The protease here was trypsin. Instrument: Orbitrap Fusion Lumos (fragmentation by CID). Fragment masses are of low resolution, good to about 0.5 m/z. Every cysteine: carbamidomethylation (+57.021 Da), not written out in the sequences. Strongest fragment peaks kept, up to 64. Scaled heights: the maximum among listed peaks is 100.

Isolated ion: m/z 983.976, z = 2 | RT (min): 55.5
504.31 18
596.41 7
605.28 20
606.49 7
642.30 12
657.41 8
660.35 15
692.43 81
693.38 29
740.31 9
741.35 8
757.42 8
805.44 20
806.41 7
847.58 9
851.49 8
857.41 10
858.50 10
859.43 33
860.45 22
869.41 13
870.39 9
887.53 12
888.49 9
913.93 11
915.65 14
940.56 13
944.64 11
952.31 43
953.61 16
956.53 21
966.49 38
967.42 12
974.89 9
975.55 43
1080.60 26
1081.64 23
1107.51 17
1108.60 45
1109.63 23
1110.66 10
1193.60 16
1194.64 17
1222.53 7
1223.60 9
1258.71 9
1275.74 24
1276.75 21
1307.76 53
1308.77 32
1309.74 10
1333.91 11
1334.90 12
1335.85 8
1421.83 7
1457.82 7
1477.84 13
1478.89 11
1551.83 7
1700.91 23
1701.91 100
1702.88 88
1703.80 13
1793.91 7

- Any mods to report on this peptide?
  Affirmative: oxidation on M11.

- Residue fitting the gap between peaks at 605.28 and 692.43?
  They sit 87.15 apart, and that matches serine (S) (residue mass 87.03).

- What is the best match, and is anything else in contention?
  AMASEGINLQM[Oxidation]ISTSEIR
Estimated confidence: 90%

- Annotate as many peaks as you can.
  {"504.31": "y4", "605.28": "y5", "642.30": "b7-H2O", "660.35": "b7", "692.43": "y6", "693.38": "y6 isotope", "757.42": "b8-NH3", "805.44": "y7", "806.41": "y7 isotope", "847.58": "y15++", "869.41": "b9-H2O", "887.53": "b9", "888.49": "b9 isotope", "952.31": "y8", "974.89": "precursor-H2O++", "1080.60": "y9", "1193.60": "y10", "1258.71": "b12-NH3", "1275.74": "b12", "1276.75": "b12 isotope", "1307.76": "y11", "1308.77": "y11 isotope", "1477.84": "y13", "1478.89": "y13 isotope"}

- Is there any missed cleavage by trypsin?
  The peptide contains none.

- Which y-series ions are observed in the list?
  y4, y5, y6, y7, y8, y9, y10, y11, y13 and y15.

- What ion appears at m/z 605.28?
  m/z 605.28 is due to y5, that is, the last 5 residues (TSEIR), charge 1+.

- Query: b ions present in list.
  b7, b9 and b12.